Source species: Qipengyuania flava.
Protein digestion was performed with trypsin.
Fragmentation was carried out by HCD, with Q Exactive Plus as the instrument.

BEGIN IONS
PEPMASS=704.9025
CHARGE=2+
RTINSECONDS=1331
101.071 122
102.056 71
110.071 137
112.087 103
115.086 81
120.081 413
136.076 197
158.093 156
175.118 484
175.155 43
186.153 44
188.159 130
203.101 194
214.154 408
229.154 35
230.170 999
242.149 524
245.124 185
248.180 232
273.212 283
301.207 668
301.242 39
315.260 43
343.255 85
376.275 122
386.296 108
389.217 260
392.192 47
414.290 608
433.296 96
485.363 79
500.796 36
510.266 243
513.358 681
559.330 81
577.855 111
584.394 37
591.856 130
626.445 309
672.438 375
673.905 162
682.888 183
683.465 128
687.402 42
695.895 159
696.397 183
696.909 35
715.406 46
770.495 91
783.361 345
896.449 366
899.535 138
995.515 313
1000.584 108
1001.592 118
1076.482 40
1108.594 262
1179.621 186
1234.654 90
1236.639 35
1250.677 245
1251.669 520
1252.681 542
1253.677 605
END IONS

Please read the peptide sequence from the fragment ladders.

Precursor neutral mass is 1407.790 Da (m/z 704.9025, charge state 2+).

y ladder, starting at 19.018 for water plus a proton, read from the C-terminus:
y1 175.118: +156.100 = R
y(n) 510.266: +335.148 = residues not identified by this step
y(n) 783.361: +273.095 = a gap (could be C(+57.02) + L/I, or S + W, in either order)
y(n) 896.449: +113.088 = L/I
y(n) 995.515: +99.066 = V
y(n) 1108.594: +113.079 = L/I
Difference between MH+ and the last y ion: 300.20 = A with the terminal +229.16

The b-ion series, read from the N-terminus, with a start of 1.007 (one proton):
b1 301.207: +300.200 = A with the terminal +229.16
b2 414.290: +113.083 = L/I
b3 513.358: +99.068 = V
b4 626.445: +113.087 = L/I
b5 683.465: +57.020 = G
b6 770.495: +87.030 = S
b7 899.535: +129.040 = E
b8 1000.584: +101.049 = T
Difference between MH+ less water and the last b ion: 390.20 = residues not identified by this step

The complement of y 175.118 lies 234.10 from b 1000.584: a gap (could be A + Y, or F + S, or H + P, in either order)

These singly charged ions give only part of the sequence: [+229.1629]-ALVLGSET[gap 234.10]R. Read L as L or I.

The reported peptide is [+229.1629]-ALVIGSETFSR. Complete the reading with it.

The gap of 234.10 is FS, calculated 234.100.
The whole peptide comes to 1407.792 Da, against 1407.790 measured.

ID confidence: 0.99
Fragment matches: imm(E) (102.056), imm(R-17) (112.087), imm(F) (120.081), y(1)-17 (158.093), y(1) (175.118), cleaved tag (230.170), y(2)-17 (245.124), a(1) (273.212), b(1) (301.207), a(2) (386.296), b(2) (414.290), a(3) (485.363), y(4) (510.266), b(3) (513.358), b(4) (626.445), b(5) (683.465), prec-18(2+) (695.895), prec-18(2+) isotope (696.397), b(6) (770.495), y(7) (783.361), y(8) (896.449), b(7) (899.535), y(9) (995.515), b(8) (1000.584), b(8) isotope (1001.592), y(10) (1108.594)